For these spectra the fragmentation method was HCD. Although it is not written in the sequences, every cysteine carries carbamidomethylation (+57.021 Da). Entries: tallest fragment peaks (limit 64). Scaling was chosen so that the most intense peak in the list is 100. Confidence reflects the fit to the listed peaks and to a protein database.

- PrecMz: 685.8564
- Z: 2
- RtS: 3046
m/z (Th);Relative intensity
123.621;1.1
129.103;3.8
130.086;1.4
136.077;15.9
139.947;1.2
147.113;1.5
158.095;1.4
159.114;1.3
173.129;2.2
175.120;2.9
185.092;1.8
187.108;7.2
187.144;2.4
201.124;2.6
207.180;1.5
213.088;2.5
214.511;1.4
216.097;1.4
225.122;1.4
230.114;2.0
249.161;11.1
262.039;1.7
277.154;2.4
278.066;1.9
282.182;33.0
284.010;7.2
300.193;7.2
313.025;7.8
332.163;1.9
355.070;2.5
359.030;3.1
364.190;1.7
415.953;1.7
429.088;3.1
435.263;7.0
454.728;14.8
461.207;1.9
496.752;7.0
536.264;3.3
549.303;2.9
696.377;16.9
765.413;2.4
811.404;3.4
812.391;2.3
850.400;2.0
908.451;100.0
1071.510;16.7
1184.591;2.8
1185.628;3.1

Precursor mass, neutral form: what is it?
1369.698 Da; that is (m/z − 1.00728) times 2.

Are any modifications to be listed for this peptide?
No, none to report.

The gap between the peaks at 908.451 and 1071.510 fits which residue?
The gap amounts to 163.059; the matching residue is tyrosine (Y) at residue mass 163.063.

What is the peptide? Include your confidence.
VSLYPDFSSLSR
Posterior probability: 0.99

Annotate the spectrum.
- imm. Y, 136.077
- y1-NH3, 158.095
- a2, 159.114
- internal-SL-CO, 173.129
- y1, 175.120
- internal-PD-CO, 185.092
- b2, 187.108
- internal-SL, 201.124
- internal-PD, 213.088
- internal-LY-CO, 249.161
- internal-LY, 277.154
- b3-H2O, 282.182
- b3, 300.193
- internal-SLY, 364.190
- y8++, 454.728
- y9++, 536.264
- y5, 549.303
- y6, 696.377
- y7, 811.404
- y8, 908.451
- y9, 1071.510
- y10, 1184.591

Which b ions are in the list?
b2 and b3.

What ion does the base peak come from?
For m/z 908.451, the assignment is y8: the last 8 residues (PDFSSLSR), charge 1+.

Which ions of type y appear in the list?
y1, y5, y6, y7, y8, y9 and y10.

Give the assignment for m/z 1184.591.
Peak m/z 1184.591 -> y10: the last 10 residues (LYPDFSSLSR), charge 1+.